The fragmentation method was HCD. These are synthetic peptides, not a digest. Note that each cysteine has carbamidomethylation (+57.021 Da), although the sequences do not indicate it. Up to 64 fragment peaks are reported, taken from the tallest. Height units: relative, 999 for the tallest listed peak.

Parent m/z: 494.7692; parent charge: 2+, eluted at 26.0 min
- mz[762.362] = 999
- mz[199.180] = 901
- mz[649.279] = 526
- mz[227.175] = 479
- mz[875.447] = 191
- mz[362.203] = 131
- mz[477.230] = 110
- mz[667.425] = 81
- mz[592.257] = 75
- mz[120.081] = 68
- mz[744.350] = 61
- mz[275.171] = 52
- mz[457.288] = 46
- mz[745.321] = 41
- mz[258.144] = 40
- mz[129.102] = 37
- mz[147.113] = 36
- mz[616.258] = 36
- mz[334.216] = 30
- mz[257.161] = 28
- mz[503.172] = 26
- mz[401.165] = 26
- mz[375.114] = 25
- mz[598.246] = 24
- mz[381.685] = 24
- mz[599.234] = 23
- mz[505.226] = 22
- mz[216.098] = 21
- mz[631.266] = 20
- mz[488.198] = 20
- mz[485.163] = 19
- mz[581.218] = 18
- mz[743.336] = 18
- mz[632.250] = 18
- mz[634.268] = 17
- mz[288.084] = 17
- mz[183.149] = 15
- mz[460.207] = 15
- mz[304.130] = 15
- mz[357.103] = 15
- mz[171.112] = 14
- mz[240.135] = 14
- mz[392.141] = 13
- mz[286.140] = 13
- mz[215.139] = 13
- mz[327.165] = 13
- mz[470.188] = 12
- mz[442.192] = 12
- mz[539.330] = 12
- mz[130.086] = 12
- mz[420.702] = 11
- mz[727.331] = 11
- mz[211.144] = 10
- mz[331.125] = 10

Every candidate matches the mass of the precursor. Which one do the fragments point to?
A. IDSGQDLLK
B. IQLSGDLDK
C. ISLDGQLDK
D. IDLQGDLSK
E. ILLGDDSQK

Answer E: ILLGDDSQK. Matching b and y ions: 3 for A, 2 for B, 2 for C, 2 for D and 10 for E.

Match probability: 0.99
Identified fragments: 129.10 y1-H2O, 130.09 y1-NH3, 147.11 y1, 171.11 int LG, 199.18 a2, 216.10 int SQ, 227.18 b2, 257.16 y2-H2O, 258.14 y2-NH3, 275.17 y2, 286.14 int LGD, 288.08 int GDD, 331.13 int DSQ, 362.20 y3, 375.11 int GDDS, 381.69 y7^2, 401.17 int LGDD, 460.21 y4-NH3, 477.23 y4, 592.26 y5, 631.27 y6-H2O, 632.25 y6-NH3, 649.28 y6, 744.35 y7-H2O, 762.36 y7, 875.45 y8